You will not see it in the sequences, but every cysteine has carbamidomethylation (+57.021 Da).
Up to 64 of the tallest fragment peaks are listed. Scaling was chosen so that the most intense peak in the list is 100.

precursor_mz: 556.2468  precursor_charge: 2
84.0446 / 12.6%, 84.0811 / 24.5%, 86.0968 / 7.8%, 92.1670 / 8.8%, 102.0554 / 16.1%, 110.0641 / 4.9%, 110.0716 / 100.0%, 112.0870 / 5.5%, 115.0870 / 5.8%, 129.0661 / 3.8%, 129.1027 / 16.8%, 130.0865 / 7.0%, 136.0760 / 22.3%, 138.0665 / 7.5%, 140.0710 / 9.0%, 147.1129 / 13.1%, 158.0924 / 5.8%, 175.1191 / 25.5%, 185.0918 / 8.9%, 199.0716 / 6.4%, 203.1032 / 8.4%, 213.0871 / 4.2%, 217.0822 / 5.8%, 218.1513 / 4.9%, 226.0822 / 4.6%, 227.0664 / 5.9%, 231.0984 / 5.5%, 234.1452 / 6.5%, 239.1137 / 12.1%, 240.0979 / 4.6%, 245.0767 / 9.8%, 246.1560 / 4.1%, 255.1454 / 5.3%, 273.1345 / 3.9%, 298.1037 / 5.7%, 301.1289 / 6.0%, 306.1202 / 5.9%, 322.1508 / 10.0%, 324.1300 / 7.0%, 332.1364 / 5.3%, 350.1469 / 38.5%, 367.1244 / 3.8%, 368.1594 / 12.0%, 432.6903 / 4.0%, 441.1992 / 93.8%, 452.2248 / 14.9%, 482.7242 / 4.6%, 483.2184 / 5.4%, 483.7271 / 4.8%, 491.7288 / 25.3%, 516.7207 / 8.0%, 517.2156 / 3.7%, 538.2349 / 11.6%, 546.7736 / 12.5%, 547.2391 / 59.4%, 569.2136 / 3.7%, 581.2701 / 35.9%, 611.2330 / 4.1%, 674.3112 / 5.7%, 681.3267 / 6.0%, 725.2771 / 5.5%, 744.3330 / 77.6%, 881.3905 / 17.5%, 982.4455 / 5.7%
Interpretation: ETHYENYR (near certain, 99%)
Elemental formula: C48H66N14O17; Theoretical neutral mass: 1110.4730 Da; Precursor error: +5.4 ppm; Share of listed intensity explained: 69%; Backbone bonds with an ion: 6 of 7; Measured neutral mass: 1110.479 Da; Residues the ladder does not order: N6-Y7
Assignments:
imm. E-18: 84.0446
a1: 102.0554
imm. H: 110.0716
imm. R-17: 112.0870
imm. Y: 136.0760
y1-17: 158.0924
y1: 175.1191
a2: 203.1032
b2-18: 213.0871
b2: 231.0984
int TH: 239.1137
int HY-28: 273.1345
int HY: 301.1289
b3-18: 350.1469
b3: 368.1594
y6-17^2: 432.6903
y6^2: 441.1992
y3: 452.2248
y7-18^2: 482.7242
y7-17^2: 483.2184
y7^2: 491.7288
p-18^2: 547.2391
y4: 581.2701
y5: 744.3330
y6: 881.3905
y7: 982.4455

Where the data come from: Sampled organism(s): Mus musculus. For digestion, trypsin was used. Fragmentation: HCD; instrument: Q Exactive.